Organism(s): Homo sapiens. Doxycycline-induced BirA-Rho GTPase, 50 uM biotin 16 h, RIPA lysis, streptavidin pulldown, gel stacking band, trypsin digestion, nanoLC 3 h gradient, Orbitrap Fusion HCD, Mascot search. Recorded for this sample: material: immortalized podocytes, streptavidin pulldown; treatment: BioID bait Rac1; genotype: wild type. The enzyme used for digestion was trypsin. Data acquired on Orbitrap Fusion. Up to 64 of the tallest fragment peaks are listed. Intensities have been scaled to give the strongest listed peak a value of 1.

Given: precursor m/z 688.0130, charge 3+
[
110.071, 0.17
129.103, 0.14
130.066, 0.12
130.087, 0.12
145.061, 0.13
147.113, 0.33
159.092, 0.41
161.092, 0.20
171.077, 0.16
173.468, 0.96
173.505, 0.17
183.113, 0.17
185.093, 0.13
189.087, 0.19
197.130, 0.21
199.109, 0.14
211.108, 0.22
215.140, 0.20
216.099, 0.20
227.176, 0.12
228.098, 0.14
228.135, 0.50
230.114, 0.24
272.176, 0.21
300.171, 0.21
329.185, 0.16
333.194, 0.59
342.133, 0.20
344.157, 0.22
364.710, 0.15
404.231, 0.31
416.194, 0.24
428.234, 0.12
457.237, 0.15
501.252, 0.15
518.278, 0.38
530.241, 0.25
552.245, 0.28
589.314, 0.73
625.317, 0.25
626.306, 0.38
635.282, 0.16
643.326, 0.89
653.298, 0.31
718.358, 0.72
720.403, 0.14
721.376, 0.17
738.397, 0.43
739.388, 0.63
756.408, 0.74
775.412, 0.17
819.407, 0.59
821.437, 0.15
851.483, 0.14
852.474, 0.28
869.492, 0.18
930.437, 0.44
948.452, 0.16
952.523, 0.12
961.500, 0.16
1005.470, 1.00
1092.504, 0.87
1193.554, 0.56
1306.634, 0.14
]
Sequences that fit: {"INTQWLLTSGT[Formyl]TEANAWK": "probable, 90%"}
Mods: formylation on T11
Calculated monoisotopic mass: 2061.0167 Da
Bonds covered: 16 of 17
Protein match: Streptavidin (P22629)
Residues: 128-145
Fragment matches:
y1-H2O+: 129.103
y1-NH3+: 130.087
internal-SG: 145.061
y1+: 147.113
Imm-W: 159.092
internal-TS-CO: 161.092
internal-TS-H2O: 171.077
internal-TS: 189.087
internal-LT-H2O: 197.130
b2-NH3+: 211.108
internal-LT: 215.140
internal-NT: 216.099
internal-LL: 227.176
b2+: 228.135
internal-TQ: 230.114
internal-WL-CO: 272.176
internal-WL: 300.171
b3+: 329.185
y2+: 333.194
internal-NTQ: 344.157
y3+: 404.231
internal-TQW: 416.194
internal-QWL: 428.234
b4+: 457.237
y4-NH3+: 501.252
y4+: 518.278
internal-NTQW: 530.241
y5+: 589.314
b5-H2O+: 625.317
b5-NH3+: 626.306
b5+: 643.326
y6+: 718.358
b6-H2O+: 738.397
b6-NH3+: 739.388
b6+: 756.408
y7+: 819.407
b7-H2O+: 851.483
b7-NH3+: 852.474
b7+: 869.492
y8-H2O+: 930.437
y8+: 948.452
b8-H2O+: 952.523
y9+: 1005.470
y10+: 1092.504
y11+: 1193.554
y12+: 1306.634